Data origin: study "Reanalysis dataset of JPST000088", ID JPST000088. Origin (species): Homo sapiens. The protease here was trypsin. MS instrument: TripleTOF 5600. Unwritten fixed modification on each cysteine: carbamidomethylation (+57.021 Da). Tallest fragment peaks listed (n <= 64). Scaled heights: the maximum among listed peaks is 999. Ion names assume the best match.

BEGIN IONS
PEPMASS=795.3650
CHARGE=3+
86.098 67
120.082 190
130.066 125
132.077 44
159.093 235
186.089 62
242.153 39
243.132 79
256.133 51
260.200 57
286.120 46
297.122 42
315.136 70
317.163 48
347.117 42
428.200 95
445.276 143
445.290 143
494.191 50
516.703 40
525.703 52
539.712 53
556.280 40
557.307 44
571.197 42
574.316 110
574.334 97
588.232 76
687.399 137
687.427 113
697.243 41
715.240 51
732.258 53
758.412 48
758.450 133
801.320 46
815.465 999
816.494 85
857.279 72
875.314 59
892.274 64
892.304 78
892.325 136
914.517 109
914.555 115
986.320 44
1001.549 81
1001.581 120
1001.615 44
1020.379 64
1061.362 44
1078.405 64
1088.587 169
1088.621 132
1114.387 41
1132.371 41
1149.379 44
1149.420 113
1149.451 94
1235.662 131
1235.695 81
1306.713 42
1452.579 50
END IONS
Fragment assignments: 260.20 = y2 +LK, 445.28 = y4 +GQ, 574.32 = y5 +E, 687.40 = y6 +L, 758.45 = y7 +A, 815.47 = y8 +G, 914.52 = y9 +V, 1001.55 = y10 +S, 1088.59 = y11 +S, 1235.66 = y12 +F, 1306.71 = y13 +A, 892.30 = b8, 1149.42 = b10 +WA, 571.20 = b5-NH3, 715.24 = b7-NH3, 1061.36 = b9-NH3, 1132.37 = b10-NH3, 243.13 = int(LE), 347.12 = int(CW), 86.10 = Imm-L/I, 120.08 = Imm-F, 159.09 = Imm-W
Peptide call: NQGQCGSCWAFSSVGALEGQLK (0.99)
Molecular formula: C100H154N30O34S2; Error: +2.0 ppm; Explained intensity: 52%; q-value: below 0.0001; Protein: Cathepsin K (CTSK, P43235); Location: 132-153; Protein's organism: Homo sapiens; Order not shown by the fragments: N1-C8, G19-Q20, L21-K22